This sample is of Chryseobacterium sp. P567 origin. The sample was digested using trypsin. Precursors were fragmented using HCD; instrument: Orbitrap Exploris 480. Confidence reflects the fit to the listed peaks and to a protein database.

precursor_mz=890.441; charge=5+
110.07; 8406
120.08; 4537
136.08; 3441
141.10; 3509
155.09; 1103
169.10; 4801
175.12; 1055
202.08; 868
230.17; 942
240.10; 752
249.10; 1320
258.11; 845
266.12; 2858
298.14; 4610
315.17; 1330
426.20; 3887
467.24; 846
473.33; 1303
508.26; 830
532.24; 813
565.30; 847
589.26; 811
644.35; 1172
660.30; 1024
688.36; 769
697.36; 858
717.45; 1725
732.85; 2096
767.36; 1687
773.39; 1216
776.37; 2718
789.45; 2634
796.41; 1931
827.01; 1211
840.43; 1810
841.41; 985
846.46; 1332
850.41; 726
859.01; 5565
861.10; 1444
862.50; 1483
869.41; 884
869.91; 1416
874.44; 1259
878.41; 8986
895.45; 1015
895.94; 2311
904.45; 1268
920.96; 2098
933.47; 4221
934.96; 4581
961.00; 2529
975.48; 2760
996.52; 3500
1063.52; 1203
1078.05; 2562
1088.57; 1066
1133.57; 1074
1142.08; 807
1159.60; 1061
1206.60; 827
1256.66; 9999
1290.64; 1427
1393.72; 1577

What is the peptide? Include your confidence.
HQGFNVLHPVGYDSFGLPAEQYAIQTGQHPAITTEQNINR (prob. 99%)

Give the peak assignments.
Imm-H 110.07
Imm-F 120.08
Imm-Y 136.08
internal PA-28 141.10
internal PA 169.10
y1 175.12
internal EQ-18 240.10
b2-17 249.10
internal EQ 258.11
b2 266.12
internal PAE 298.14
internal PAEQ 426.20
b8^2+ 467.24
internal PVGYD 532.24
b10^2+ 565.30
internal PAEQY 589.26
y5 644.35
internal PAEQYA 660.30
y12-18^2+ 688.36
y12^2+ 697.36
b13^2+ 732.85
b14-18^2+ 767.36
y6 773.39
b14^2+ 776.37
b7 796.41
y15^2+ 840.43
b16-18^2+ 869.41
b16-18^2+ 13C 869.91
y7 874.44
b16^2+ 878.41
y16-18^2+ 895.45
y16-17^2+ 895.94
y16^2+ 904.45
b8 933.47
b17^2+ 934.96
y17^2+ 961.00
y8 975.48
y18^2+ 996.52
y19^2+ 1078.05
y9 1088.57
y20-17^2+ 1133.57
y20^2+ 1142.08
y10 1159.60
y21^2+ 1206.60
y11 1256.66
y23^2+ 1290.64
y12 1393.72